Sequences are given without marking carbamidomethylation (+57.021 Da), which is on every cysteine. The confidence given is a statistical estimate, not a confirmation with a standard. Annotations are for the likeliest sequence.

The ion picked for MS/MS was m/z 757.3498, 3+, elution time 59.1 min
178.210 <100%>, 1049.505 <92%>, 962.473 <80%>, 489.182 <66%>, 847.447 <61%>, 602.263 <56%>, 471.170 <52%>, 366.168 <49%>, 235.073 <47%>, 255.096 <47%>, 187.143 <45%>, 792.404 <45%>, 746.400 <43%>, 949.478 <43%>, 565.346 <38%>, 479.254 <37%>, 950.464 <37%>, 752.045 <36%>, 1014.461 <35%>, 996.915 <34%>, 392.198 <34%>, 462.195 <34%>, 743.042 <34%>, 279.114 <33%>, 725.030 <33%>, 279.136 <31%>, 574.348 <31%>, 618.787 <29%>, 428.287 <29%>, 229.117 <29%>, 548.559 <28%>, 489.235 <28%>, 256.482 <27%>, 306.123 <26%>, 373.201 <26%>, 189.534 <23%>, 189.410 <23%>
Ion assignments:
1049.505	y_11
962.473	y_10
489.182	b_4
847.447	y_9
602.263	b_5
471.170	b_4-H2O
255.096	b_2-H2O
746.400	y_8
574.348	y_6
Proposed sequence: (ac)-TETDLFTADNASDTGDLSGAVK, good, 90%
PTMs: acetylation on the N-terminus
Monoisotopic mass: 2269.0234 Da
Mass error: +1.8 ppm
Intensity explained: 34%
Bond coverage: 7 of 21
Species: Mycolicibacterium smegmatis
Observed mass: 2269.028 Da
Residues the ladder does not order: T1-D4, F6-A11, G15-D16, L17-K22

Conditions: Species of origin: Mycolicibacterium smegmatis. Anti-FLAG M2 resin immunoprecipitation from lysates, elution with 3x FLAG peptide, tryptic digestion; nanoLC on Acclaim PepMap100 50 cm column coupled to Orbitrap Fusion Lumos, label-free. Recorded for this sample: material: cells; genotype: CarD-FLAG; treatment: anhydrotetracycline induction; dose: 1 ng/mL anhydrotetracycline; time: stationary phase (24 h); medium: Middlebrook 7H9 with 0.2% glycerol and 0.05% Tween 80; extract: anti-FLAG immunoprecipitation eluate. The digestion used trypsin. Tandem mass spectra were obtained on Orbitrap Fusion Lumos by means of HCD fragmentation.